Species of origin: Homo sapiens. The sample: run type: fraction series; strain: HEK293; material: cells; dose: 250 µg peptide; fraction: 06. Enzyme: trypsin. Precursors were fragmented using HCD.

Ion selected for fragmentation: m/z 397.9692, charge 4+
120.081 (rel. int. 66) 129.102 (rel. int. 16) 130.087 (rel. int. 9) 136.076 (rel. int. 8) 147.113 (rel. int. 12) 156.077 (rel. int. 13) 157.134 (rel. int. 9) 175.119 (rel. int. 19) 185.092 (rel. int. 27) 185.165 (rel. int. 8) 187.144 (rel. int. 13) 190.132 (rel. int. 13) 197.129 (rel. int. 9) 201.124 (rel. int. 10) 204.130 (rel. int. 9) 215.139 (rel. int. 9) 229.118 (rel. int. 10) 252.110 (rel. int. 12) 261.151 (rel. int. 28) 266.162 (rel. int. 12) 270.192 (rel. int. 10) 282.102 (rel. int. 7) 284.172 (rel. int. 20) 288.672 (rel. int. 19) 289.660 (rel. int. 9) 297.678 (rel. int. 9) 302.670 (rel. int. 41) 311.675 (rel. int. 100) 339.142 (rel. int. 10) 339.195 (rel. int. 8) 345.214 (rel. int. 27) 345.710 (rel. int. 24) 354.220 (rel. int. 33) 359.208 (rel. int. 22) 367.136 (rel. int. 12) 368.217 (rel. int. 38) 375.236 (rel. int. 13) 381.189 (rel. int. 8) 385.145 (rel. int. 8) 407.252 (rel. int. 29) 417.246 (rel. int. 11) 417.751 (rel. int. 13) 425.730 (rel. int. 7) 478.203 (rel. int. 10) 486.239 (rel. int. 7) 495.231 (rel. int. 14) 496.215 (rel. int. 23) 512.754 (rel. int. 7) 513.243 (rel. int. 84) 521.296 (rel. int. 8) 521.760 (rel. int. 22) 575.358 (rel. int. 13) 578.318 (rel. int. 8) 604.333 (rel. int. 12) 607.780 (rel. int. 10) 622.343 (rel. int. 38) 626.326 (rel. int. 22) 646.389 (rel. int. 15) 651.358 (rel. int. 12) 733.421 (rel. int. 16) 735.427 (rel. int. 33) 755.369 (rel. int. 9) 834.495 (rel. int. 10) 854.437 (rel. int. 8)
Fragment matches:
311.675,b5^2
513.243,y4
302.670,b5-18^2
368.217,b6^2
622.343,b5
735.427,b6
407.252,b3
261.151,b4^2
496.215,y4-17
359.208,b6-18^2
626.326,y5
284.172,y2
129.102,y1-18
495.231,y4-18
417.751,b7^2
187.144,int TI-28
367.136,int N[Deamidated]NH
266.162,y2-18
604.333,b5-18
252.110,int HN
147.113,y1
270.192,b2
229.118,int VE
201.124,int VE-28
834.495,b7
755.369,y6
197.129,int TI-18
215.139,int TI
130.087,y1-17
204.130,b3^2
521.296,b4
854.437,y7
381.189,y3-17
Best candidate: RLHNTIVEIN[Deamidated]NHK
Reliability: 0.55
Alternatives: RLHNTIVEINN[Deamidated]HK (prob. 0.45)
The site of the modification is ambiguous.
Protein's organism: Homo sapiens | Precursor neutral mass: 1587.848 Da